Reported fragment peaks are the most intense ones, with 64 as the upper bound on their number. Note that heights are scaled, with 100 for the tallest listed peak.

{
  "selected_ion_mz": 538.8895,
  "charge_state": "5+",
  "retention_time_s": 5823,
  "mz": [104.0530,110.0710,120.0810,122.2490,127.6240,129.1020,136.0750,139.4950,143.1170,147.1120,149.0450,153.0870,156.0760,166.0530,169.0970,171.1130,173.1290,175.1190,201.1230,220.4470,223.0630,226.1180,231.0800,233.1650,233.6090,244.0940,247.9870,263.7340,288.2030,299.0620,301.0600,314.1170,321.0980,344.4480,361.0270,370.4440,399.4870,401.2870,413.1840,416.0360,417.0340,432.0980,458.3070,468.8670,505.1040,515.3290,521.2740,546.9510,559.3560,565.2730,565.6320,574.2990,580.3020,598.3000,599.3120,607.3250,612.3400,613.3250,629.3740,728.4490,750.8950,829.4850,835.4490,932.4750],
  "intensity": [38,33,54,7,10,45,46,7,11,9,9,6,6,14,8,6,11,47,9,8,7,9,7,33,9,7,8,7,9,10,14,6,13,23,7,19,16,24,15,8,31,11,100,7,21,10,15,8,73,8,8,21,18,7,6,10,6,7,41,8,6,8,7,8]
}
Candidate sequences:
1. FIKDENGKPQVPFHTVYMTGLIR (0.85)
2. something else (0.15)
Modified residues: none
Formula: C124H192N32O33S
Precursor mass error: +2.3 ppm
Matched intensity: 51%
Backbone bonds with an ion: 9 of 22
Source protein: Valine--tRNA ligase (valS, Q8XCB3)
Residues: 526-548
Specificity: one end was not made by the enzyme
Order taken from the database: F1-K8, P9-F13, H14-T15, Y17-M18
Peak labels:
* 104.0530 = imm(M)
* 110.0710 = imm(H)
* 120.0810 = imm(F)
* 136.0750 = imm(Y)
* 143.1170 = internal GL-CO
* 171.1130 = internal GL
* 173.1290 = internal TV-CO
* 175.1190 = y1+
* 201.1230 = internal TV
* 226.1180 = internal PQ
* 233.1650 = a2+
* 244.0940 = internal EN
* 288.2030 = y2+
* 401.2870 = y3+
* 458.3070 = y4+
* 559.3560 = y5+
* 580.3020 = b15+++
* 613.3250 = b16+++
* 750.8950 = b13++
* 835.4490 = y7-H2O+
* 932.4750 = b8+

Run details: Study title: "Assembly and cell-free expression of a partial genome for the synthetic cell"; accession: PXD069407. Conditions of this sample: material: cell-free expression reaction (PURE system); time: 16 h at 37 °C; extract: tryptic digest. The proteins were cleaved with trypsin. Acquisition instrument: Q Exactive.